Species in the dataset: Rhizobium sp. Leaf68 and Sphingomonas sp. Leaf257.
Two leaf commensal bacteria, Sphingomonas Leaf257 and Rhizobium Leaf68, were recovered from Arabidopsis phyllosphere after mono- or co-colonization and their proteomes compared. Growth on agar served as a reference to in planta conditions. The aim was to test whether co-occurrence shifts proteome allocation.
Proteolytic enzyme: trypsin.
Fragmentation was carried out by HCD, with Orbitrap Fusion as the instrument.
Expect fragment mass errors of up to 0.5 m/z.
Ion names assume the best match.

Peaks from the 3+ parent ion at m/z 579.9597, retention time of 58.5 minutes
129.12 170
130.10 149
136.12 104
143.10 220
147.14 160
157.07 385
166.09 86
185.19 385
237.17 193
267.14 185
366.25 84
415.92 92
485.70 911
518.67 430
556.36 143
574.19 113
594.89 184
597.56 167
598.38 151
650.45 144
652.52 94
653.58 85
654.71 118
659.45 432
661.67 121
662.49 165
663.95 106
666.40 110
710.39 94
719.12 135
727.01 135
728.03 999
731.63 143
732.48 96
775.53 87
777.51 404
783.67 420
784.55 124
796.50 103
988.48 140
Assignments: y1 147.14, y5 710.39, y7 988.48, y9++ 594.89, y10++ 659.45, y11++ 728.03, y12++ 777.51, y12+++ 518.67, y13+++ 556.36, b2 185.19, b11++ 666.40, b13++ 796.50, y1-H2O 129.12, y10-H2O++ 650.45, a2 157.07, y11+++ or y7-H2O++ 485.70, p-H2O+++ 574.19, Y immonium 136.12
Assignment: ALVHESIYDRFMEK (confident, 99%)
Share of listed intensity explained: 63%; Cleavages seen: 9 of 13; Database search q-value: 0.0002; Precursor neutral mass: 1736.857 Da; Residues whose order the peaks leave open: S6-I7, Y8-D9, R10-F11, M12-E13